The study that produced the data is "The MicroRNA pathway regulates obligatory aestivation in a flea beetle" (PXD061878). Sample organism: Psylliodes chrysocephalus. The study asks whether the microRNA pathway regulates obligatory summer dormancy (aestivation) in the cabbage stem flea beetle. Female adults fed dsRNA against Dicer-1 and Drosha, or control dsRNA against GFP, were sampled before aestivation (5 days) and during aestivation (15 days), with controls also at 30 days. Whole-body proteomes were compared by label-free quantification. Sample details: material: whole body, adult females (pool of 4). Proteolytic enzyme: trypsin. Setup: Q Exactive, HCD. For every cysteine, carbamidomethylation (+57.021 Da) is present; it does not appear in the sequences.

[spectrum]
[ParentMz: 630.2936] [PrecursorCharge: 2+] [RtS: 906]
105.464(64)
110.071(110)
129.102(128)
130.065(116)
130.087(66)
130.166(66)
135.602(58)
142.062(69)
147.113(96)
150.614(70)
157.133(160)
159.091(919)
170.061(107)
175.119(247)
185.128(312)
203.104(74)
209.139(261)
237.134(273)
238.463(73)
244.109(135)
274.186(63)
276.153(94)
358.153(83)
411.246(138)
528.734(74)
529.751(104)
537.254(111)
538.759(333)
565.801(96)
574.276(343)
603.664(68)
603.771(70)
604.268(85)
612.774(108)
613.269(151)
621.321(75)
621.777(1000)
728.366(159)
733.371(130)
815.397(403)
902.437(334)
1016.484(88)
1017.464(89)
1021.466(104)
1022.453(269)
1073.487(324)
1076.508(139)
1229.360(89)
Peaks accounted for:
175.119 y1 +R
274.186 y2 +V
411.246 y3 +H
728.366 y6 +STE
815.397 y7 +S
902.437 y8 +S
1016.484 y9 +N
1073.487 y10 +G
537.254 y10++
244.109 b2 +WG
358.153 b3 +N
528.734 y10-NH3++
621.777 parent-NH3++
209.139 int HV-CO
237.134 int HV
110.071 H immonium
159.091 W immonium
First choice: WGNSSSTEHVR [99%]
Modified residues: none
Calculated mass: 1258.5691 Da
Mass error: +2.8 ppm
Cleavages seen: 8 of 10
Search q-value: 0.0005
Organism: Psylliodes chrysocephalus
Stretches of unproven order: S6-E8